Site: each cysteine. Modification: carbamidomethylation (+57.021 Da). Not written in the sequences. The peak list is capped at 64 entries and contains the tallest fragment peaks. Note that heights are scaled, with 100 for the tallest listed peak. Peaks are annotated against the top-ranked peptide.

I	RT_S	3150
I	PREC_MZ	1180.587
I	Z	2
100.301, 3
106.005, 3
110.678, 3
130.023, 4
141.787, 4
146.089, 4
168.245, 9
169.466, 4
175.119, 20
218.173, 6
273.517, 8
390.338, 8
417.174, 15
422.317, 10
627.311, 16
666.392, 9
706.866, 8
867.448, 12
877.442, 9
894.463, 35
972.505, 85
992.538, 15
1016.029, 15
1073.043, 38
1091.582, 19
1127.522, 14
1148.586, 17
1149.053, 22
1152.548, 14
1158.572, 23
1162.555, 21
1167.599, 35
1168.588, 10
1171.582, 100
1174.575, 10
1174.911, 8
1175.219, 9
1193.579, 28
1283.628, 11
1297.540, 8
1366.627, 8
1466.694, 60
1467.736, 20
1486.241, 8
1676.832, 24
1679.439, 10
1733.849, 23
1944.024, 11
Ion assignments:
175.119 y1
666.392 y5
1167.599 y8
1466.694 y11
1676.832 y13
1733.849 y14
867.448 y14++
1944.024 y16
972.505 y16++
1016.029 y17++
1073.043 y18++
417.174 b4
627.311 b6
894.463 b9
1193.579 b12
877.442 b9-NH3
1171.582 parent-H2O++
Candidate sequences:
#1 SQNSPLGPLPSDWWESYLKR (90%)
Formula: C108H158N28O32 | Calculated mass: 2359.1597 Da | Explained intensity: 62% | Observed mass: 2359.159 Da | Residues whose order the peaks leave open: S1-Q2, P5-L6, P8-L9, P10-D12, W13-E15, S16-K19

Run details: Recorded for this sample: run type: standard. Fragment ions were generated by HCD. Sample: chemically synthesised peptides.